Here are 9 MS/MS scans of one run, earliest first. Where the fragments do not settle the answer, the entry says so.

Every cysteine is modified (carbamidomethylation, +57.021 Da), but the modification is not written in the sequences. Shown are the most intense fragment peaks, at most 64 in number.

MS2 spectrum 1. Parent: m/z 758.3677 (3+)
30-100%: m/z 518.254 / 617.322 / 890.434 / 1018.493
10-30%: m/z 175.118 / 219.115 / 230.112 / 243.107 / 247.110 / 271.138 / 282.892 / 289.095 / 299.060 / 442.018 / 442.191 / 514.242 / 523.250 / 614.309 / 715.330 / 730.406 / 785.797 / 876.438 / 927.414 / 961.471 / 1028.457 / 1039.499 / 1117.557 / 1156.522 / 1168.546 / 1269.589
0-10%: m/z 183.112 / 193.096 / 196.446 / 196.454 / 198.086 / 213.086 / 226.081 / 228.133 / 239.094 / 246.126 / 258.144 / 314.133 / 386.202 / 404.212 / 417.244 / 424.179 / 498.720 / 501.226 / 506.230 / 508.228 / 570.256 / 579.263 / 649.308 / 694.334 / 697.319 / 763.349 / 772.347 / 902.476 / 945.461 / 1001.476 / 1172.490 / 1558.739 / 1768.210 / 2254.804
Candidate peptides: unknown
Measured neutral mass: 2272.081 Da

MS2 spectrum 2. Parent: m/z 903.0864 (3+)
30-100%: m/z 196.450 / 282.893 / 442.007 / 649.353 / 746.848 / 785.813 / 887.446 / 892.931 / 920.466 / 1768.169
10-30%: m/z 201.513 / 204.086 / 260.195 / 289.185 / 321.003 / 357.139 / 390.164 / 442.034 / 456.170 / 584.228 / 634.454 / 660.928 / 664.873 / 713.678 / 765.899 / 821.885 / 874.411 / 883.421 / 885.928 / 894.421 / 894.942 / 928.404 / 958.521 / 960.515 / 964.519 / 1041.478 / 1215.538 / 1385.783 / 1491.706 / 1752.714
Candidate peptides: unassigned
Measured neutral mass: 2706.237 Da

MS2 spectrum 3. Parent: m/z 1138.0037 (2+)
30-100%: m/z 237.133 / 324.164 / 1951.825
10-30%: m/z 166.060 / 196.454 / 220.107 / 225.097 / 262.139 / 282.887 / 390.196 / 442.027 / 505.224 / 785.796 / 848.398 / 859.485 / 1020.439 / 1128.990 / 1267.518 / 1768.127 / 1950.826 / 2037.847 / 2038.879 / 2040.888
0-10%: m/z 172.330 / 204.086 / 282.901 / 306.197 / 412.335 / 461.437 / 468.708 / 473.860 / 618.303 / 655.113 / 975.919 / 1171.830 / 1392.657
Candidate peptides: {"VHSPSGALEECCVTEIDQDK picked at isotope +1": "90%"}
Share of listed intensity explained: 56%
Measured neutral mass: 2273.993 Da (M+1 peak)
Peak identities: 225.10 is internal HS, 237.13 is b2, 262.14 is y2, 324.16 is b3, 390.20 is y3, 505.22 is y4, 618.30 is y5, 848.40 is y7, 975.92 is y17^2, 1128.99 is precursor-17^2, 1267.52 is y10, 1950.83 is y17, 1951.83 is y17 M+1, 2037.85 is y18

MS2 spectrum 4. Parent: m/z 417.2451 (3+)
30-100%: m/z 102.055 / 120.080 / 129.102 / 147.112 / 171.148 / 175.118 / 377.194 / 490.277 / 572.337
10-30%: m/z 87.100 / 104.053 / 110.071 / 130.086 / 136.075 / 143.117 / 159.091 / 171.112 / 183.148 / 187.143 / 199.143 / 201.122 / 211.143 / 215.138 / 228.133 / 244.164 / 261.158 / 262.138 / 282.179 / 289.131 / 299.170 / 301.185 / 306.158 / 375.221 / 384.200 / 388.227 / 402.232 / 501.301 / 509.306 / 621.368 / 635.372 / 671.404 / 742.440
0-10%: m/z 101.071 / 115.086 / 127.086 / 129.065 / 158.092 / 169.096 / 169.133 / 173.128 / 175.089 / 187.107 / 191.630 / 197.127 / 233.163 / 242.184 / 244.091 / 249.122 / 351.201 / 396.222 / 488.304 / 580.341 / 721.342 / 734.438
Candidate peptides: no reliable match
Measured neutral mass: 1248.713 Da

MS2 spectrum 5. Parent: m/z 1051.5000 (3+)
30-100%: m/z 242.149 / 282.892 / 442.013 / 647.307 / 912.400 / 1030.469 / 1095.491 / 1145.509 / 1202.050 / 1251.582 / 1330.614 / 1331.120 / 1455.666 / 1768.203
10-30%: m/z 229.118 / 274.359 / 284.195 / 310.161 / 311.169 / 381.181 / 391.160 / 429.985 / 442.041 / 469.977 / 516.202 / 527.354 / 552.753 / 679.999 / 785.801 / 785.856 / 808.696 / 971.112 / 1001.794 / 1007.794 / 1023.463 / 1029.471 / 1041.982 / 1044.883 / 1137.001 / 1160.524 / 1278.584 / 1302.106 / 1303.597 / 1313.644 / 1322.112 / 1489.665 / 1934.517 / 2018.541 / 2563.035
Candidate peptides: no peptide assigned
Measured neutral mass: 3151.478 Da

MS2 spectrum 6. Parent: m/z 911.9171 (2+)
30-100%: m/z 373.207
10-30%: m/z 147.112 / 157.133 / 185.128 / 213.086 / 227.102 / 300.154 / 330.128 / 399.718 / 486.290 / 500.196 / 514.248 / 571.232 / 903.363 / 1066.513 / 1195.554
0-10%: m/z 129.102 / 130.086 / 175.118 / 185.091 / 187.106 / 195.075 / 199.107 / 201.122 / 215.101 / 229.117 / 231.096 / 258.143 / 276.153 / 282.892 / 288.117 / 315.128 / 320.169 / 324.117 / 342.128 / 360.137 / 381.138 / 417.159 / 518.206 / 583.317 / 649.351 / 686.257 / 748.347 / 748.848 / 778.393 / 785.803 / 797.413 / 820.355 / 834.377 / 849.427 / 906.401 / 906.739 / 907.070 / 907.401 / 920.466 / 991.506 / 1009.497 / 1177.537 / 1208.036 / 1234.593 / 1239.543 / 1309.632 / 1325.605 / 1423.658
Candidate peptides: not identified
Measured neutral mass: 1821.820 Da
A peptide near this m/z would explain some peaks: AIDVDIEGPDVDIEGHK, 2+, precursor 911.45. Ions: 147.11 is y1, 185.13 is b2, 300.15 is b3, 514.25 is b5, 583.32 is y5, 797.41 is y7, 1009.50 is y9, 1066.51 is y10, 1195.55 is y11

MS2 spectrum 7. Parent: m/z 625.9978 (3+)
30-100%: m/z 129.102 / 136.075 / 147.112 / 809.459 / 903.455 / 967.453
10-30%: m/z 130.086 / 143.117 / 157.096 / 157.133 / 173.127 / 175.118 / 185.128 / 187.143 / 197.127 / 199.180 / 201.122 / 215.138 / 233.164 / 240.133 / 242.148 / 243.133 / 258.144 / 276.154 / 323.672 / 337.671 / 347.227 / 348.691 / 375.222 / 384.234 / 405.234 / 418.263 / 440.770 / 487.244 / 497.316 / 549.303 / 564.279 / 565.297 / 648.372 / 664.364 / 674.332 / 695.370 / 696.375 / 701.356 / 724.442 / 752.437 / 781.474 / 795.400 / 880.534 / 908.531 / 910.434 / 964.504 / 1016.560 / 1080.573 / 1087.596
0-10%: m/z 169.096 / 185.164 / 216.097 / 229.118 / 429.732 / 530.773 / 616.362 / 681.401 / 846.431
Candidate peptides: unknown
Measured neutral mass: 1874.972 Da

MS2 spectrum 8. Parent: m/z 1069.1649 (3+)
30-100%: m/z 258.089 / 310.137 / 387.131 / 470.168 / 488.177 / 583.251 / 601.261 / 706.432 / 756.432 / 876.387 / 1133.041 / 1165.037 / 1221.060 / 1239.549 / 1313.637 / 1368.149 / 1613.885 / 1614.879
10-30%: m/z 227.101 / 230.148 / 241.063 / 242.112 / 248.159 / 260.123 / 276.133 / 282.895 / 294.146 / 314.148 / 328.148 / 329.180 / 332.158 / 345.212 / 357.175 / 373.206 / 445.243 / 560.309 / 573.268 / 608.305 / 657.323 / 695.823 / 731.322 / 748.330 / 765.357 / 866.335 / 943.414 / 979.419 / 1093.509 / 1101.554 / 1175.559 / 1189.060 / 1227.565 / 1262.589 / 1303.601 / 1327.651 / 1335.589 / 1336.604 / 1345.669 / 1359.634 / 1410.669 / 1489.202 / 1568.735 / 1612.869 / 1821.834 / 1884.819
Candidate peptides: no confident match
Measured neutral mass: 3204.473 Da

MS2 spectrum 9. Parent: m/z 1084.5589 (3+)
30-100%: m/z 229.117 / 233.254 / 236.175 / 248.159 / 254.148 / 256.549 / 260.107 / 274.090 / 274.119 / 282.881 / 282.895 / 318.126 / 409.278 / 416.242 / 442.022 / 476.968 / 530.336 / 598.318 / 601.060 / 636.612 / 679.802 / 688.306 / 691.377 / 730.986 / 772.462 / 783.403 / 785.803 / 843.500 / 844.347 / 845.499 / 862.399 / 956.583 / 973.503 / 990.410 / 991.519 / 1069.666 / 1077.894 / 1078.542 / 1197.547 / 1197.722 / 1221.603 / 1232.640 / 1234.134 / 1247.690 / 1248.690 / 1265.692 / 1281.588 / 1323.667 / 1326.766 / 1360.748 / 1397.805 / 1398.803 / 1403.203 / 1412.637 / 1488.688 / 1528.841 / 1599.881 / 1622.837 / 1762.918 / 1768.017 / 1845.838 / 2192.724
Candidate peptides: no reliable match
Measured neutral mass: 3250.655 Da

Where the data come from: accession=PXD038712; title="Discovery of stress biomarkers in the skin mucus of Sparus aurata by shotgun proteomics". Taxon: Sparus aurata. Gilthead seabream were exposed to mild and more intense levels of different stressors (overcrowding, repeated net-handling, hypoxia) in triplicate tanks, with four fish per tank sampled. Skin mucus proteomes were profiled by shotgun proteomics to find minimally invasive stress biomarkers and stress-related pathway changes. The sample: material: skin mucus; treatment: hypoxia. Protease for the digest: trypsin. Acquisition was done on Q Exactive.